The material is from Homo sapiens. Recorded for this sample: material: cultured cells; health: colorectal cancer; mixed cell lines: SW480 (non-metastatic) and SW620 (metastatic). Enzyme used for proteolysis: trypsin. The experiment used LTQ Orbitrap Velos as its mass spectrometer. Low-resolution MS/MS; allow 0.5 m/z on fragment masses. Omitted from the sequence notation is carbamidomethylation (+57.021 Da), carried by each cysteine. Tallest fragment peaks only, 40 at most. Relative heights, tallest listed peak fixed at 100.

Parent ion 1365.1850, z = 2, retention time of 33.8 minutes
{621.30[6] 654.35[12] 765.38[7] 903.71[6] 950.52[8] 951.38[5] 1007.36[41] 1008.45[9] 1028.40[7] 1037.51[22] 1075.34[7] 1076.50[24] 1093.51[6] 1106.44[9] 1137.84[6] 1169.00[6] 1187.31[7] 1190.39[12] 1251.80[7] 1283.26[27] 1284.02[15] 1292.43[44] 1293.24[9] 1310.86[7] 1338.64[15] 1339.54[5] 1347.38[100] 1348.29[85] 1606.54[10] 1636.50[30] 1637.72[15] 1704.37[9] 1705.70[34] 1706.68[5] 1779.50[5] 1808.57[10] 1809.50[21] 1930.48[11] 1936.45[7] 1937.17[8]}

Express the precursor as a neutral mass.
Neutral mass = 2 × (m/z − 1.00728) = 2728.355 Da.

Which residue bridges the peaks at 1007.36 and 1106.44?
Between the peaks lies a gap of 99.08, matching valine (V), for which the residue mass is 99.07.

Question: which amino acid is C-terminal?
Lysine, K.

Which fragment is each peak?
y5+ 654.35 | y9+ 1007.36 | y10+ 1106.44 | y12+ 1347.38 | y14+ 1636.50 | y16+ 1808.57 | y18++ 1037.51 | y20++ 1137.84 | y21++ 1187.31 | y22++ 1251.80 | b10+ 1093.51 | b16+ 1779.50 | y18-H2O++ 1028.40 | b10-H2O+ 1075.34 | b10-NH3+ 1076.50 | b14-NH3+ 1606.54 | b15-NH3+ 1705.70 | y8+ or a9+ 950.52 | b23++ or y23-H2O++ 1292.43 | y9+ isotope 1008.45 | y12+ isotope 1348.29 | b15-NH3+ isotope 1706.68

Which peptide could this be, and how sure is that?
QVEVTVHKGDECQLVGPAQPSHWK
Match probability: 99%

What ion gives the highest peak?
m/z 1347.38 is due to y12+, that is, the last 12 residues (QLVGPAQPSHWK), charge 1+.

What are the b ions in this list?
b10 and b16.